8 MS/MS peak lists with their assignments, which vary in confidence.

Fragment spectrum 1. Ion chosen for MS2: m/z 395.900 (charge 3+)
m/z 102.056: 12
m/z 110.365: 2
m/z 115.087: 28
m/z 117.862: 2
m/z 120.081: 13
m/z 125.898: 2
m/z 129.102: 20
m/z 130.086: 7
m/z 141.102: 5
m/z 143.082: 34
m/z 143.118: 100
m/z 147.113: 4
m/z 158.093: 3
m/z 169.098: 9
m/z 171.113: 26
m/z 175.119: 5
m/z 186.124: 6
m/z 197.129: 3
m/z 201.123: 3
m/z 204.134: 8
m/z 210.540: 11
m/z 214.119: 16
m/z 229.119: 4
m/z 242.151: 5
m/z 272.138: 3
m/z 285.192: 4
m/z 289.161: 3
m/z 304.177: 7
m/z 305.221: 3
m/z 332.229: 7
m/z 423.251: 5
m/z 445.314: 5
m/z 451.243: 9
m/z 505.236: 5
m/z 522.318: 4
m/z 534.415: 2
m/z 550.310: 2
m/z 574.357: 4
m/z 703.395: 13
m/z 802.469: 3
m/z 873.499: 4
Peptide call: AVAAAVEELK[Carbamidomethyl]K
Conf.: 75%
Runners-up: other 25%
Interpreted peaks:
m/z 102.056: 12 = immonium E
m/z 110.365: 2 = ?
m/z 115.087: 28 = int AA-28
m/z 117.862: 2 = ?
m/z 120.081: 13 = ?
m/z 125.898: 2 = ?
m/z 129.102: 20 = y1-18
m/z 130.086: 7 = y1-17
m/z 141.102: 5 = ?
m/z 143.082: 34 = int AA
m/z 143.118: 100 = a2
m/z 147.113: 4 = y1
m/z 158.093: 3 = ?
m/z 169.098: 9 = ?
m/z 171.113: 26 = b2
m/z 175.119: 5 = ?
m/z 186.124: 6 = ?
m/z 197.129: 3 = ?
m/z 201.123: 3 = int VE-28
m/z 204.134: 8 = ?
m/z 210.540: 11 = ?
m/z 214.119: 16 = int AAA
m/z 229.119: 4 = int VE
m/z 242.151: 5 = b3
m/z 272.138: 3 = ?
m/z 285.192: 4 = ?
m/z 289.161: 3 = ?
m/z 304.177: 7 = ?
m/z 305.221: 3 = ?
m/z 332.229: 7 = y2
m/z 423.251: 5 = ?
m/z 445.314: 5 = y3
m/z 451.243: 9 = ?
m/z 505.236: 5 = ?
m/z 522.318: 4 = ?
m/z 534.415: 2 = ?
m/z 550.310: 2 = ?
m/z 574.357: 4 = y4
m/z 703.395: 13 = y5
m/z 802.469: 3 = y6
m/z 873.499: 4 = y7

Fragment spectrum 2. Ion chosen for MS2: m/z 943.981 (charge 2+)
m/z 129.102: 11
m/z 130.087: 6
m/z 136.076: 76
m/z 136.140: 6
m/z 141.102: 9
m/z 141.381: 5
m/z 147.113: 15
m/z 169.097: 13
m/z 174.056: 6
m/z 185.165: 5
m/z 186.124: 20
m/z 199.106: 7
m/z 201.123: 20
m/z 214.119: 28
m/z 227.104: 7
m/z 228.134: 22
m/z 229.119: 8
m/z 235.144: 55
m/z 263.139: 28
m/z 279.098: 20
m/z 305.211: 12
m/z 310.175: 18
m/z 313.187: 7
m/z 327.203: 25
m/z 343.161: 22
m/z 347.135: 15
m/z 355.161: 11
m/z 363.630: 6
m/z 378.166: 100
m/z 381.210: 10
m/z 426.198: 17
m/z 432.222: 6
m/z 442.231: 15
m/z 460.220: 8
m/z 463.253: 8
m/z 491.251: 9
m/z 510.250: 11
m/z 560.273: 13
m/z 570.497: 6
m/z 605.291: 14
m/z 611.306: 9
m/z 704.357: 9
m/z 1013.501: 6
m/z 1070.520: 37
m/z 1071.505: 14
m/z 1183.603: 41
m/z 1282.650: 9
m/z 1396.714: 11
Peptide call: VYDINVLGAW[Dioxidation]LTEAYK
Conf.: 85%
Runners-up: other 15%
Interpreted peaks:
m/z 129.102: 11 = y1-18
m/z 130.087: 6 = y1-17
m/z 136.076: 76 = immonium Y
m/z 136.140: 6 = ?
m/z 141.102: 9 = ?
m/z 141.381: 5 = ?
m/z 147.113: 15 = y1
m/z 169.097: 13 = ?
m/z 174.056: 6 = ?
m/z 185.165: 5 = ?
m/z 186.124: 20 = int NV-28
m/z 199.106: 7 = ?
m/z 201.123: 20 = int DI-28
m/z 214.119: 28 = int NV
m/z 227.104: 7 = ?
m/z 228.134: 22 = int IN
m/z 229.119: 8 = int DI
m/z 235.144: 55 = a2
m/z 263.139: 28 = b2
m/z 279.098: 20 = int YD
m/z 305.211: 12 = ?
m/z 310.175: 18 = y2
m/z 313.187: 7 = ?
m/z 327.203: 25 = int INV
m/z 343.161: 22 = int DIN
m/z 347.135: 15 = int GAW[Dioxidation]
m/z 355.161: 11 = ?
m/z 363.630: 6 = ?
m/z 378.166: 100 = b3
m/z 381.210: 10 = y3
m/z 426.198: 17 = ?
m/z 432.222: 6 = ?
m/z 442.231: 15 = int DINV
m/z 460.220: 8 = int LGAW[Dioxidation]
m/z 463.253: 8 = a4
m/z 491.251: 9 = b4
m/z 510.250: 11 = y4
m/z 560.273: 13 = ?
m/z 570.497: 6 = ?
m/z 605.291: 14 = b5
m/z 611.306: 9 = y5
m/z 704.357: 9 = b6
m/z 1013.501: 6 = y8
m/z 1070.520: 37 = y9
m/z 1071.505: 14 = ?
m/z 1183.603: 41 = y10
m/z 1282.650: 9 = y11
m/z 1396.714: 11 = y12

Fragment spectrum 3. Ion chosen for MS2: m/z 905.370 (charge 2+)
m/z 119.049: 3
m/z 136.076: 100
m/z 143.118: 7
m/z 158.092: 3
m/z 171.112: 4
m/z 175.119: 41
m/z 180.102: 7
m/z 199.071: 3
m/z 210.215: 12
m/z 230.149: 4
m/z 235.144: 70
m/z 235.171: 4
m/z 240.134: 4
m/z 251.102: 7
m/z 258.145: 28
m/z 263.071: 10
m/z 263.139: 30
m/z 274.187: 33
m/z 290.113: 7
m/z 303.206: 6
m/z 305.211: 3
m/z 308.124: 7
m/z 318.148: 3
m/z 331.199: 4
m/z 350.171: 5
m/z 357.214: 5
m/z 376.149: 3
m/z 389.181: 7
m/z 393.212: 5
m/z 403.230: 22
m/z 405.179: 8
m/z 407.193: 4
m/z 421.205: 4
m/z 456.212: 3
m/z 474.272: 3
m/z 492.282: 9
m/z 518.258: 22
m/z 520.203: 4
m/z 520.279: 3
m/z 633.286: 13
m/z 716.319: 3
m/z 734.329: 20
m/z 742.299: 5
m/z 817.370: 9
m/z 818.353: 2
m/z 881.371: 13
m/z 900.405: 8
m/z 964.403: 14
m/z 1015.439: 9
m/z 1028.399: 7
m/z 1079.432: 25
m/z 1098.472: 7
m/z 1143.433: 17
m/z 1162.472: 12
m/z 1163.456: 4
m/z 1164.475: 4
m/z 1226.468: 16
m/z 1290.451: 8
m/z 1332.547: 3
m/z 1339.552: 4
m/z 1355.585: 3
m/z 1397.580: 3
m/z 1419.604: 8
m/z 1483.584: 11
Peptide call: VYSGLM[Oxidation]DM[Dioxidation]MTDDEVR
Conf.: 55%
Runners-up: VYSGLM[Oxidation]DMM[Dioxidation]TDDEVR 35%
The peaks do not settle the modification site.
Interpreted peaks for the leading candidate:
m/z 119.049: 3 = ?
m/z 136.076: 100 = immonium Y
m/z 143.118: 7 = int GL-28
m/z 158.092: 3 = y1-17
m/z 171.112: 4 = int GL
m/z 175.119: 41 = y1
m/z 180.102: 7 = ?
m/z 199.071: 3 = ?
m/z 210.215: 12 = ?
m/z 230.149: 4 = ?
m/z 235.144: 70 = a2
m/z 235.171: 4 = ?
m/z 240.134: 4 = int SGL-18
m/z 251.102: 7 = int YS
m/z 258.145: 28 = int SGL
m/z 263.071: 10 = int M[Oxidation]D
m/z 263.139: 30 = b2
m/z 274.187: 33 = y2
m/z 290.113: 7 = int YSG-18
m/z 303.206: 6 = ?
m/z 305.211: 3 = ?
m/z 308.124: 7 = int YSG
m/z 318.148: 3 = int GLM[Oxidation]
m/z 331.199: 4 = ?
m/z 350.171: 5 = b3
m/z 357.214: 5 = ?
m/z 376.149: 3 = ?
m/z 389.181: 7 = b4-18
m/z 393.212: 5 = ?
m/z 403.230: 22 = y3
m/z 405.179: 8 = int SGLM[Oxidation]
m/z 407.193: 4 = b4
m/z 421.205: 4 = int YSGL
m/z 456.212: 3 = ?
m/z 474.272: 3 = ?
m/z 492.282: 9 = a5
m/z 518.258: 22 = y4
m/z 520.203: 4 = ?
m/z 520.279: 3 = b5
m/z 633.286: 13 = y5
m/z 716.319: 3 = y6-18
m/z 734.329: 20 = y6
m/z 742.299: 5 = ?
m/z 817.370: 9 = ?
m/z 818.353: 2 = ?
m/z 881.371: 13 = b8-64
m/z 900.405: 8 = ?
m/z 964.403: 14 = ?
m/z 1015.439: 9 = ?
m/z 1028.399: 7 = y8
m/z 1079.432: 25 = ?
m/z 1098.472: 7 = ?
m/z 1143.433: 17 = y9
m/z 1162.472: 12 = ?
m/z 1163.456: 4 = ?
m/z 1164.475: 4 = ?
m/z 1226.468: 16 = y10-64
m/z 1290.451: 8 = ?
m/z 1332.547: 3 = ?
m/z 1339.552: 4 = y11-64
m/z 1355.585: 3 = ?
m/z 1397.580: 3 = ?
m/z 1419.604: 8 = ?
m/z 1483.584: 11 = ?

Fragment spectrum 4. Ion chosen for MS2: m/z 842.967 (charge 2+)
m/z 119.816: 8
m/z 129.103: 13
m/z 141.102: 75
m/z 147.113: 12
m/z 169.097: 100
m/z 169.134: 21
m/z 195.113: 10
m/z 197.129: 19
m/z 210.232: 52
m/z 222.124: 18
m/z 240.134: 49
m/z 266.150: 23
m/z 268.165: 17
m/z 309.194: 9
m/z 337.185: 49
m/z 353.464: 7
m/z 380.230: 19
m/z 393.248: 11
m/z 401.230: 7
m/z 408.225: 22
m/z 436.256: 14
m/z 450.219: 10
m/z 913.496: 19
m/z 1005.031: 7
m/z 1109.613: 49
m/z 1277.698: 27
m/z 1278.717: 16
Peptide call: APAPAPAPVAPPVVSSEK
Conf.: 90%
Interpreted peaks:
m/z 119.816: 8 = ?
m/z 129.103: 13 = y1-18
m/z 141.102: 75 = a2
m/z 147.113: 12 = y1
m/z 169.097: 100 = b2
m/z 169.134: 21 = int PV-28
m/z 195.113: 10 = int PP
m/z 197.129: 19 = int PV
m/z 210.232: 52 = ?
m/z 222.124: 18 = b3-18
m/z 240.134: 49 = b3
m/z 266.150: 23 = int PAP
m/z 268.165: 17 = int APV
m/z 309.194: 9 = a4
m/z 337.185: 49 = b4
m/z 353.464: 7 = ?
m/z 380.230: 19 = a5
m/z 393.248: 11 = int PPVV
m/z 401.230: 7 = ?
m/z 408.225: 22 = b5
m/z 436.256: 14 = int PAPVA
m/z 450.219: 10 = y4
m/z 913.496: 19 = y9
m/z 1005.031: 7 = ?
m/z 1109.613: 49 = y11
m/z 1277.698: 27 = y13
m/z 1278.717: 16 = ?

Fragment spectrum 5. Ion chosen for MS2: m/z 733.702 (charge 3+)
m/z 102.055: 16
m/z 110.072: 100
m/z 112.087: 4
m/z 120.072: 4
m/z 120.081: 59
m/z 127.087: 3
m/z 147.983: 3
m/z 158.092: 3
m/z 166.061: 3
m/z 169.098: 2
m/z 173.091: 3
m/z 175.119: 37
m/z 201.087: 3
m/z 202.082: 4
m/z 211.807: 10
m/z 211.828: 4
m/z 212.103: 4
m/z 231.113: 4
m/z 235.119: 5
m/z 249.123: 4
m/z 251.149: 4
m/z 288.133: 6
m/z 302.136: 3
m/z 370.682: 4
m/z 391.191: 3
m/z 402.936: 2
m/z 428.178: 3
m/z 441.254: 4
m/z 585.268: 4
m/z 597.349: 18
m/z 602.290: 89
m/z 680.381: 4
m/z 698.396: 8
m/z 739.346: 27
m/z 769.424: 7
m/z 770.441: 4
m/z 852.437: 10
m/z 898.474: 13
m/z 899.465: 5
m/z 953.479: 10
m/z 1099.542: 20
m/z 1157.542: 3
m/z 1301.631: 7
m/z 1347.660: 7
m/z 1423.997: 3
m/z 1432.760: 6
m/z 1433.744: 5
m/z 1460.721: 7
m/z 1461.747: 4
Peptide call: [Carbamidomethyl]-RVQGVTAESGGFTIHPNTDR
Conf.: 70%
Runners-up: other 30%
Interpreted peaks:
m/z 102.055: 16 = immonium E
m/z 110.072: 100 = immonium H
m/z 112.087: 4 = immonium R-17
m/z 120.072: 4 = ?
m/z 120.081: 59 = immonium F
m/z 127.087: 3 = ?
m/z 147.983: 3 = ?
m/z 158.092: 3 = y1-17
m/z 166.061: 3 = ?
m/z 169.098: 2 = ?
m/z 173.091: 3 = int TA
m/z 175.119: 37 = y1
m/z 201.087: 3 = int AE
m/z 202.082: 4 = int SGG
m/z 211.807: 10 = ?
m/z 211.828: 4 = ?
m/z 212.103: 4 = int PN
m/z 231.113: 4 = int FT-18
m/z 235.119: 5 = int HP
m/z 249.123: 4 = int FT
m/z 251.149: 4 = int IH
m/z 288.133: 6 = ?
m/z 302.136: 3 = int TAE
m/z 370.682: 4 = ?
m/z 391.191: 3 = y3
m/z 402.936: 2 = ?
m/z 428.178: 3 = int PNTD
m/z 441.254: 4 = b3
m/z 585.268: 4 = y5-17
m/z 597.349: 18 = b5
m/z 602.290: 89 = y5
m/z 680.381: 4 = b6-18
m/z 698.396: 8 = b6
m/z 739.346: 27 = y6
m/z 769.424: 7 = b7
m/z 770.441: 4 = ?
m/z 852.437: 10 = y7
m/z 898.474: 13 = b8
m/z 899.465: 5 = ?
m/z 953.479: 10 = y8
m/z 1099.542: 20 = b11
m/z 1157.542: 3 = ?
m/z 1301.631: 7 = y12
m/z 1347.660: 7 = b13
m/z 1423.997: 3 = ?
m/z 1432.760: 6 = a14
m/z 1433.744: 5 = ?
m/z 1460.721: 7 = b14
m/z 1461.747: 4 = ?

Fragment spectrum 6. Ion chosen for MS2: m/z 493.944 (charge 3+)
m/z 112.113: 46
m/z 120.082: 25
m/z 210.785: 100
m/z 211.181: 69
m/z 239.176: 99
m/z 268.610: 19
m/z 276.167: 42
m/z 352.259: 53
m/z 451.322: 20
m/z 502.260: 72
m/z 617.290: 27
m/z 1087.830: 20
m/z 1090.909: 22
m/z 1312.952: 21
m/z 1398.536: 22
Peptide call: [Delta:H(2)C(2)]-VILVGNLGADPETR
Conf.: 40%
Runners-up: other 60%
Interpreted peaks:
m/z 112.113: 46 = ?
m/z 120.082: 25 = ?
m/z 210.785: 100 = ?
m/z 211.181: 69 = a2
m/z 239.176: 99 = b2
m/z 268.610: 19 = ?
m/z 276.167: 42 = y2
m/z 352.259: 53 = b3
m/z 451.322: 20 = b4
m/z 502.260: 72 = y4
m/z 617.290: 27 = y5
m/z 1087.830: 20 = ?
m/z 1090.909: 22 = ?
m/z 1312.952: 21 = ?
m/z 1398.536: 22 = ?

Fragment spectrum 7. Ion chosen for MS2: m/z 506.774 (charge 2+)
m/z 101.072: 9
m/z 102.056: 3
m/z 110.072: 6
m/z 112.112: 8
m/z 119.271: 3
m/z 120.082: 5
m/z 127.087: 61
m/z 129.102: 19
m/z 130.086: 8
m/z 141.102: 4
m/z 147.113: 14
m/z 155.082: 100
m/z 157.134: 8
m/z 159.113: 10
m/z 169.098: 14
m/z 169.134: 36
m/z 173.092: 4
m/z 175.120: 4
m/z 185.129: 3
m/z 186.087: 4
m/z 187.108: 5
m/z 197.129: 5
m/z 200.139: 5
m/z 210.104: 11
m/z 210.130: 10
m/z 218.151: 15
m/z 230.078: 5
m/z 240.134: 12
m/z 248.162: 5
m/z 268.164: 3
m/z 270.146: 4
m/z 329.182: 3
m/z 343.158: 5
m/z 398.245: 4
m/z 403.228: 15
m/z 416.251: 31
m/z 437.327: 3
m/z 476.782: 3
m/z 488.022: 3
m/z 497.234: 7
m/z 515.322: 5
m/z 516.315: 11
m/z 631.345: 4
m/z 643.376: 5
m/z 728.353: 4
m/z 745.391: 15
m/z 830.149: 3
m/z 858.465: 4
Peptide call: [Delta:H(2)C(2)]-AGLNDLGQAK
Conf.: 90%
Interpreted peaks:
m/z 101.072: 9 = immonium Q
m/z 102.056: 3 = ?
m/z 110.072: 6 = ?
m/z 112.112: 8 = ?
m/z 119.271: 3 = ?
m/z 120.082: 5 = ?
m/z 127.087: 61 = a2
m/z 129.102: 19 = y1-18
m/z 130.086: 8 = y1-17
m/z 141.102: 4 = ?
m/z 147.113: 14 = y1
m/z 155.082: 100 = b2
m/z 157.134: 8 = ?
m/z 159.113: 10 = ?
m/z 169.098: 14 = ?
m/z 169.134: 36 = ?
m/z 173.092: 4 = ?
m/z 175.120: 4 = ?
m/z 185.129: 3 = ?
m/z 186.087: 4 = int GQ
m/z 187.108: 5 = ?
m/z 197.129: 5 = ?
m/z 200.139: 5 = y2-18
m/z 210.104: 11 = ?
m/z 210.130: 10 = ?
m/z 218.151: 15 = y2
m/z 230.078: 5 = int ND
m/z 240.134: 12 = ?
m/z 248.162: 5 = ?
m/z 268.164: 3 = b3
m/z 270.146: 4 = ?
m/z 329.182: 3 = y3-17
m/z 343.158: 5 = ?
m/z 398.245: 4 = ?
m/z 403.228: 15 = y4
m/z 416.251: 31 = ?
m/z 437.327: 3 = ?
m/z 476.782: 3 = ?
m/z 488.022: 3 = ?
m/z 497.234: 7 = b5
m/z 515.322: 5 = ?
m/z 516.315: 11 = y5
m/z 631.345: 4 = y6
m/z 643.376: 5 = ?
m/z 728.353: 4 = y7-17
m/z 745.391: 15 = y7
m/z 830.149: 3 = ?
m/z 858.465: 4 = y8

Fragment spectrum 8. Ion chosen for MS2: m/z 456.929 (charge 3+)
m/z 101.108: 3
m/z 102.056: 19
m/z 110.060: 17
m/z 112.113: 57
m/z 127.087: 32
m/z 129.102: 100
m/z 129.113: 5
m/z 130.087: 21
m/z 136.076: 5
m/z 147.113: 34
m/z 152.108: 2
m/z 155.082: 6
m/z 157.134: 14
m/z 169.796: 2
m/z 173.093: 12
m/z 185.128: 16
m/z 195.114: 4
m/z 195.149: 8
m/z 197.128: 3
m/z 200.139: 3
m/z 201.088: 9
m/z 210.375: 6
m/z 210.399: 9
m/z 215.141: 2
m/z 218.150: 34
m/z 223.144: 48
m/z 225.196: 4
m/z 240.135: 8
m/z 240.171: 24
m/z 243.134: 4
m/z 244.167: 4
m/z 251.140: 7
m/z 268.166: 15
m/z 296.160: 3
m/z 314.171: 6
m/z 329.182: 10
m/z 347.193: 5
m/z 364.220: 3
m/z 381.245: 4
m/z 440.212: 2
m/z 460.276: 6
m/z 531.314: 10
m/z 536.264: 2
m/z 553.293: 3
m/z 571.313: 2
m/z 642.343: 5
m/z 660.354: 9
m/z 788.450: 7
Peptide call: [Delta:H(2)C(2)]-QLLAEKEALEAK
Conf.: 85%
Runners-up: other 15%
Interpreted peaks:
m/z 101.108: 3 = immonium K
m/z 102.056: 19 = immonium E
m/z 110.060: 17 = ?
m/z 112.113: 57 = ?
m/z 127.087: 32 = a1
m/z 129.102: 100 = y1-18
m/z 129.113: 5 = ?
m/z 130.087: 21 = y1-17
m/z 136.076: 5 = ?
m/z 147.113: 34 = y1
m/z 152.108: 2 = ?
m/z 155.082: 6 = b1
m/z 157.134: 14 = ?
m/z 169.796: 2 = ?
m/z 173.093: 12 = ?
m/z 185.128: 16 = ?
m/z 195.114: 4 = ?
m/z 195.149: 8 = ?
m/z 197.128: 3 = ?
m/z 200.139: 3 = y2-18
m/z 201.088: 9 = ?
m/z 210.375: 6 = ?
m/z 210.399: 9 = ?
m/z 215.141: 2 = ?
m/z 218.150: 34 = y2
m/z 223.144: 48 = ?
m/z 225.196: 4 = ?
m/z 240.135: 8 = ?
m/z 240.171: 24 = a2
m/z 243.134: 4 = ?
m/z 244.167: 4 = ?
m/z 251.140: 7 = b2-17
m/z 268.166: 15 = b2
m/z 296.160: 3 = int LAE-18
m/z 314.171: 6 = int LAE
m/z 329.182: 10 = y3-18
m/z 347.193: 5 = y3
m/z 364.220: 3 = b3-17
m/z 381.245: 4 = b3
m/z 440.212: 2 = ?
m/z 460.276: 6 = y4
m/z 531.314: 10 = y5
m/z 536.264: 2 = ?
m/z 553.293: 3 = ?
m/z 571.313: 2 = ?
m/z 642.343: 5 = y6-18
m/z 660.354: 9 = y6
m/z 788.450: 7 = y7

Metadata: The sample was prepared from Cupriavidus necator H16. Protease: trypsin. Instrument for these spectra: Q Exactive HF. Peaks come from MaxQuant's processed lists, in which most multiply charged fragments are given as 1+.